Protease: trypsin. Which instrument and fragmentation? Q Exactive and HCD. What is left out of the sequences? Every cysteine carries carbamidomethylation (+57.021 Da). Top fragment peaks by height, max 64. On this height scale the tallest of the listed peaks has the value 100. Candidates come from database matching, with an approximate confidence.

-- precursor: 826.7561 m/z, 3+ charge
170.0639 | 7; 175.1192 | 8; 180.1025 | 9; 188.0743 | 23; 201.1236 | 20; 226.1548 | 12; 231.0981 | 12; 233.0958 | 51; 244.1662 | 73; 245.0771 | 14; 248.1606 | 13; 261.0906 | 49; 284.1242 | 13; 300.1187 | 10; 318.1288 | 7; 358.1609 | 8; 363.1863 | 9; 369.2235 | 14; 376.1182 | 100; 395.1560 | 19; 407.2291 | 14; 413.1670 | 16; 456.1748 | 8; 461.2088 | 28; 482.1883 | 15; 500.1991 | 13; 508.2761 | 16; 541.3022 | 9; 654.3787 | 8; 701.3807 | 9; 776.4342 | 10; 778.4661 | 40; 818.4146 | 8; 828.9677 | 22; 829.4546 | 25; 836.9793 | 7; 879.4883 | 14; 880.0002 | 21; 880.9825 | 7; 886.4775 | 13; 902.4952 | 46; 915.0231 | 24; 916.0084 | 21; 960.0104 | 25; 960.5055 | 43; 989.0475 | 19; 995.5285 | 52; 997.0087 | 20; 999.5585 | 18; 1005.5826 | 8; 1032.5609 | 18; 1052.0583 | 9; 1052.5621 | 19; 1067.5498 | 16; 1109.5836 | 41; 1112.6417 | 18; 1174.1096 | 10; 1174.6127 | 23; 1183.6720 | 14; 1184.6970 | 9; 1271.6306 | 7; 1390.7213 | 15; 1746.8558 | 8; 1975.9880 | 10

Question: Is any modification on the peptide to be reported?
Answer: No modification to report.

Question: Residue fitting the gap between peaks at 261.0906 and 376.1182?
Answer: The step is 115.0276; aspartate (D) has residue mass 115.0269 and matches it.

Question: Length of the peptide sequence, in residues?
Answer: It has 21 residues.

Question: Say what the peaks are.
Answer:
mz,ion
244.17,y2 +PK
407.23,y3 +Y
508.28,y4 +T
1005.58,y8
828.97,y14²⁺
902.50,y15²⁺ +F
960.01,y16²⁺ +D
995.53,y17²⁺ +A
1052.06,y18²⁺ +I
1109.58,y19²⁺ +D
1174.11,y20²⁺ +E
261.09,b2 +ME
376.12,b3 +D
226.15,y2-H2O
233.10,a2
201.12,int VT
245.08,int ED
300.12,int PSD
358.16,int EDI
960.51,y16²⁺ M+1
1052.56,y18²⁺ M+1
1174.61,y20²⁺ M+1

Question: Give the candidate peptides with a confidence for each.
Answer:
* MEDIADFPVRPSDVWIVTYPK, probability 0.99